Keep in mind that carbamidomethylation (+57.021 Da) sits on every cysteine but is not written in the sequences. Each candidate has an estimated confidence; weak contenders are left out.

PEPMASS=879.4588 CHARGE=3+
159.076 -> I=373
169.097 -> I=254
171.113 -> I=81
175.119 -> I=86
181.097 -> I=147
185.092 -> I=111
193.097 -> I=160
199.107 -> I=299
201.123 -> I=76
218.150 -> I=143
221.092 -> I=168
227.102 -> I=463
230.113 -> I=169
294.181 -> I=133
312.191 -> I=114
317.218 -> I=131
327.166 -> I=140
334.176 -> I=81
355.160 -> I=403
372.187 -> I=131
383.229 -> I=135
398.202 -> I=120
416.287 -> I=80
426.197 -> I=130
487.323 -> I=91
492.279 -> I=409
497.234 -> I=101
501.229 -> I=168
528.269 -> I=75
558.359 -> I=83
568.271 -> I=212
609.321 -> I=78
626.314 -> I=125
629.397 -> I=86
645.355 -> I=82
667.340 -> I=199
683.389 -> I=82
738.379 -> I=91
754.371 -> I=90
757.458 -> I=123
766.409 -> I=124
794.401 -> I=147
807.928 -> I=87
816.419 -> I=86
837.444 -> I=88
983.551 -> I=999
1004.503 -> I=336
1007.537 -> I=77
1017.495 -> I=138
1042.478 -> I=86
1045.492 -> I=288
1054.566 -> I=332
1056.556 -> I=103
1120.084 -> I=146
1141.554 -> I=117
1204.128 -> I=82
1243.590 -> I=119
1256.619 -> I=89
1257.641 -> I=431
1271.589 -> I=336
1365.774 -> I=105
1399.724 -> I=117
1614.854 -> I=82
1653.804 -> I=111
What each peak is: 218.150 (y2 +AK), 317.218 (y3 +V), 416.287 (y4 +V), 487.323 (y5 +A), 558.359 (y6 +A), 629.397 (y7 +A), 757.458 (y8 +Q), 983.551 (y10 +PE), 492.279 (y10(2+)), 1365.774 (y14), 683.389 (y14(2+)), 1120.084 (y22(2+)), 1204.128 (y24(2+) +PA), 159.076 (b2 +SA), 230.113 (b3 +A), 327.166 (b4 +P), 398.202 (b5 +A), 1271.589 (b13), 1653.804 (b17), 201.123 (y2-NH3), 1243.590 (a13), 294.181 (internal PTL-H2O), 312.191 (internal PTL), 355.160 (internal PEQ), 383.229 (internal PTLA), 426.197 (internal APEQ), 497.234 (internal PEQAA), 568.271 (internal PEQAAA), 609.321 (internal PTLAPE), 626.314 (internal PEQSLA)
Putative peptide: SAAPAPEQSLAPEPTLAPEQAAAVVAK + a sodium ion in place of a proton (+21.982 Da) (site open) [90%]
Protein match: Uncharacterized protein (SPO1352a, V5V0J8); Position in protein: 76-102; Neutral mass: 2635.355 Da

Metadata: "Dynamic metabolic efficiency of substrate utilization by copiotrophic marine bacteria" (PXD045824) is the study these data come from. Organisms in this study: Alteromonas macleodii and Ruegeria pomeroyi DSS-3. Conditions of this sample: strain: DSS-3; material: cells; medium: acetate. Protease for the digest: trypsin. The instrument was Orbitrap Fusion.